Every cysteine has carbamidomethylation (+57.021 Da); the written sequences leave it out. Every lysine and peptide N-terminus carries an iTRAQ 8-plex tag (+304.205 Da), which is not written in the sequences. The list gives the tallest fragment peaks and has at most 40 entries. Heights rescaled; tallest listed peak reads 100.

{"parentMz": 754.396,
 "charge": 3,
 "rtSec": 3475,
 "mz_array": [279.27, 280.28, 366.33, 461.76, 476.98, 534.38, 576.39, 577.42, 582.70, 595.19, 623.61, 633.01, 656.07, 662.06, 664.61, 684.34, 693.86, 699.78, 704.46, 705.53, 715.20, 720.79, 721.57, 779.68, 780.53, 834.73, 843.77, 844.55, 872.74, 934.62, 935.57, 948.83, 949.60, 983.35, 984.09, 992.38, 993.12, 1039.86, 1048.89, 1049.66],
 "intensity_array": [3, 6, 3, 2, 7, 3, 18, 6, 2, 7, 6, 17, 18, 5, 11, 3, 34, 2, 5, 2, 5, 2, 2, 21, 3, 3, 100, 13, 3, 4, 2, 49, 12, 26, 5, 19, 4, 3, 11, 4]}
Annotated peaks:
279.27 y2
366.33 y3
704.46 y6
476.98 b6^2
534.38 b7^2
664.61 b9^2
715.20 b10^2
779.68 b11^2
948.83 b14^2
992.38 b15^2
1048.89 b16^2
576.39 y5 or b3
843.77 y14^2 or b12^2
983.35 b15-H2O^2 or b15-NH3^2
705.53 y6 isotope
Possible sequences: {"AVTGYRDPYTEQPISLF": "99%"}
Theoretical neutral mass: 2260.1683 Da
Intensity explained: 63%
Precursor neutral mass: 2260.166 Da

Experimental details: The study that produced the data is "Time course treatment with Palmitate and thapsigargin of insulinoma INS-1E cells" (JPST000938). The sample analysed here came from Rattus rattus. Sample conditions: material: INS-1E insulinoma cells; strain: INS-1E. The enzyme used for digestion was trypsin. Mass spectrometer: LTQ Orbitrap Velos. Fragmentation method: CID. Expect fragment mass errors of up to 0.5 m/z.